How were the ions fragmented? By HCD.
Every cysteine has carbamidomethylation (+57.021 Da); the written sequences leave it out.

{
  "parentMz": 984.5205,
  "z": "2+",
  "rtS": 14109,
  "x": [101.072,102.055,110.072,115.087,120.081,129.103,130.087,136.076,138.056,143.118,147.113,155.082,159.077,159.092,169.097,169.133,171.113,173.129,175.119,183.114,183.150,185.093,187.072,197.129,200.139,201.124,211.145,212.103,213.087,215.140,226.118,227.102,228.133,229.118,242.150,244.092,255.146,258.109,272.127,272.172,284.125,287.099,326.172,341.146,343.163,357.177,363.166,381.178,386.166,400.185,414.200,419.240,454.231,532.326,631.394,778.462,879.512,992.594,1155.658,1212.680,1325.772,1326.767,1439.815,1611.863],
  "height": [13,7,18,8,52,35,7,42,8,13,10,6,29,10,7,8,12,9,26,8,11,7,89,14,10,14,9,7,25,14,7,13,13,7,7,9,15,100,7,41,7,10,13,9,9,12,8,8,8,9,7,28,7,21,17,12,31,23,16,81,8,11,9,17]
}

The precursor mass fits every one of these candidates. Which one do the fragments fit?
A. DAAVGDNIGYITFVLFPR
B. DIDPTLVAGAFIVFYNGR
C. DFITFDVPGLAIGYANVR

The answer is A, DAAVGDNIGYITFVLFPR.

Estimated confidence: 90%
Interpreted peaks:
* 120.081 = imm. F
* 136.076 = imm. Y
* 143.118 = internal AV-CO
* 159.077 = a2
* 171.113 = internal AV
* 175.119 = y1
* 187.072 = b2
* 197.129 = internal IT-H2O
* 200.139 = internal NI-CO
* 215.140 = internal IT
* 228.133 = internal NI
* 242.150 = internal AAV
* 255.146 = y2-NH3
* 258.109 = b3
* 272.172 = y2
* 287.099 = internal GDN
* 343.163 = internal DNI
* 357.177 = b4
* 386.166 = internal VGDN
* 400.185 = internal GDNI
* 414.200 = b5
* 419.240 = y3
* 532.326 = y4
* 631.394 = y5
* 778.462 = y6
* 879.512 = y7
* 992.594 = y8
* 1155.658 = y9
* 1212.680 = y10
* 1325.772 = y11
* 1326.767 = y11 isotope
* 1439.815 = y12
* 1611.863 = y14